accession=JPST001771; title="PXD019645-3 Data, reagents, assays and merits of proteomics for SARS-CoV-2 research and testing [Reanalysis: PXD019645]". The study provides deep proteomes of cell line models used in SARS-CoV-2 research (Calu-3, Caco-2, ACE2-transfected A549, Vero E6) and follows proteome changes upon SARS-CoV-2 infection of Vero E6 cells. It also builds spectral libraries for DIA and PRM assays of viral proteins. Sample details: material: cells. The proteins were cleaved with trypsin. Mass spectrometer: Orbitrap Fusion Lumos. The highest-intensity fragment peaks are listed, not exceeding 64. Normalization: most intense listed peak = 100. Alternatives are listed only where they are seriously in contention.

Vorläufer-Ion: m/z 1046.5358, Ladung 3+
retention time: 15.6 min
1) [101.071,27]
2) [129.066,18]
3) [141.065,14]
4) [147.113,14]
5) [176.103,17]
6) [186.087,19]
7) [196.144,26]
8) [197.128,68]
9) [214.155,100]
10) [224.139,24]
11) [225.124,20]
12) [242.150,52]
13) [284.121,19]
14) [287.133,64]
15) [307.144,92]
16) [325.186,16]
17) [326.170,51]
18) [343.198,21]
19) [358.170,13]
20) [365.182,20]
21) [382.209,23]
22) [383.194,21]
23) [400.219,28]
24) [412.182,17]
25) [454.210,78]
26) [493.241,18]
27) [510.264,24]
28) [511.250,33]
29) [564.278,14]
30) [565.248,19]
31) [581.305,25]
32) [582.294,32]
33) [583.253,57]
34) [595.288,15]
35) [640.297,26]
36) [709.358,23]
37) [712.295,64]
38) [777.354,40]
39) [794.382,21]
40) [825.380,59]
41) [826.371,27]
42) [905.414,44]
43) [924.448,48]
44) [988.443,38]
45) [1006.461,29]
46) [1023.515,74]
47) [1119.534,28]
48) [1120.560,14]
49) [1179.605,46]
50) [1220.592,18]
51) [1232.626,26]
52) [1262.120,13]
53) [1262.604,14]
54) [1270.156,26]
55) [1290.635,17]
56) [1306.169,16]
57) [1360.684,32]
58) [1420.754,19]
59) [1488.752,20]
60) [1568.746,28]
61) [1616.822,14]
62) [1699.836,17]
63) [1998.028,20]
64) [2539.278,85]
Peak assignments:
a2+ 214.155
y2+ 307.144
y22+ 2539.278
y3+ 454.210
y8+ 1023.515
internal TGQ 287.133
y5+ 712.295
y6+ 825.380
y4+ 583.253
b2+ 242.150
b3-NH3+ 326.170
y7+ 924.448
y10+ 1179.605
b5-NH3+ 511.250
y24-H2O++ 1360.684
b6-NH3+ 582.294
b4+ 400.219
a1+ 101.071
y22++ 1270.156
internal PGEQLD 640.297
b6-H2O+ 581.305
b5-H2O+ 510.264
b2-H2O+ 224.139
b4-H2O+ 382.209
b15-NH3++ 794.382
b4-NH3+ 383.194
b3+ 343.198
b2-NH3+ 225.124
y12+ 1420.754
internal GQ 186.087
y4-H2O+ 565.248
internal PGE 284.121
b12-H2O+ 1220.592
b16-H2O+ 1699.836
internal PGEQ 412.182
y11-NH3+ 1290.635
b3-H2O+ 325.186
y1+ 147.113
internal TGQA 358.170
Proposed peptide: QLTGQAPGEQLDHQTLLQGVVVLEEFC(cam)K (high, 99%)
Monoisotopic mass: 3136.5863 Da | Observed mass: 3136.586 Da | Stretches of unproven order: Q1-L2, Q5-A6, P7-L16, L17-Q18, G19-V20